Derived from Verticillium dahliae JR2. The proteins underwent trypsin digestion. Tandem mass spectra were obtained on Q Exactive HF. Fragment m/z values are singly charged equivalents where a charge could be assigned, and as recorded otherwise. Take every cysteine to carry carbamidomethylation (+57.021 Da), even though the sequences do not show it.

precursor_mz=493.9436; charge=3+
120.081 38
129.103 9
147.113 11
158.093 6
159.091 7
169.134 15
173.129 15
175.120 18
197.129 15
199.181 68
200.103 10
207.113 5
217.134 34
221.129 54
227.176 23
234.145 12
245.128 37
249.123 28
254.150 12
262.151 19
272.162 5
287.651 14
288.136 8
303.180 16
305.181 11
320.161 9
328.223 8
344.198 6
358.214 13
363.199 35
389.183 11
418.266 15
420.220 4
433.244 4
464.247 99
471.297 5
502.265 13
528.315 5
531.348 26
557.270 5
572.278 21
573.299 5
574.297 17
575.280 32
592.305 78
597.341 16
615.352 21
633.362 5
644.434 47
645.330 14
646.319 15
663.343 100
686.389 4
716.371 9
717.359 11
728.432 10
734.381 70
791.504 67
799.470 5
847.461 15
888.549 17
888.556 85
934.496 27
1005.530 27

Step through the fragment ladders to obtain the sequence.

A neutral mass of 1478.809 Da follows from the precursor at m/z 493.9436 with charge 3+.

From a start of water plus a proton (19.018), the y ions read from the C-terminal end:
y1 175.120: +156.102 = R
y2 262.151: +87.031 = S
y3 363.199: +101.048 = T
y4 464.247: +101.048 = T
y5 592.305: +128.058 = Q
y6 663.343: +71.038 = A
y7 734.381: +71.038 = A
y8 847.461: +113.080 = L/I
y9 934.496: +87.035 = S
y10 1005.530: +71.034 = A
End of the y ladder to MH+: 474.29 = an unassigned stretch

b ions, from the N-terminus, starting at a proton (1.007):
b2 227.176: +226.169 = maybe L/I + L/I
b3 328.223: +101.047 = T
b ion 633.362: +305.139 = an unassigned stretch

Across the two ladders, b 328.223 to the complement of y 1005.530: 147.07 = F

Putting the steps together: (226.169 Da)TFASLAAQTTSR. This is not a full sequence. L stands for leucine or isoleucine, which have the same mass.

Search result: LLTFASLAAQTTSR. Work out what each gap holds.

LL accounts for the 226.169 gap (calc. 226.168).
Its calculated mass is 1478.809 Da, and the precursor gives 1478.809.

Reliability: 99%
Peaks accounted for: imm. F = 120.081, y1-NH3 = 158.093, y1 = 175.120, a2 = 199.181, internal AQ = 200.103, internal TF-CO = 221.129, b2 = 227.176, y2-NH3 = 245.128, internal TF = 249.123, internal ASL-H2O = 254.150, y2 = 262.151, internal ASL = 272.162, y5-H2O^2+ = 287.651, internal TFA = 320.161, b3 = 328.223, y3 = 363.199, internal LTFA = 433.244, y4 = 464.247, b5-H2O = 528.315, y5-H2O = 574.297, y5-NH3 = 575.280, y5 = 592.305, b6-H2O = 615.352, b6 = 633.362, y6-H2O = 645.330, y6-NH3 = 646.319, y6 = 663.343, y7-H2O = 716.371, y7-NH3 = 717.359, b7-H2O = 728.432, y7 = 734.381, b8-H2O = 799.470, y8 = 847.461, y9 = 934.496, y10 = 1005.530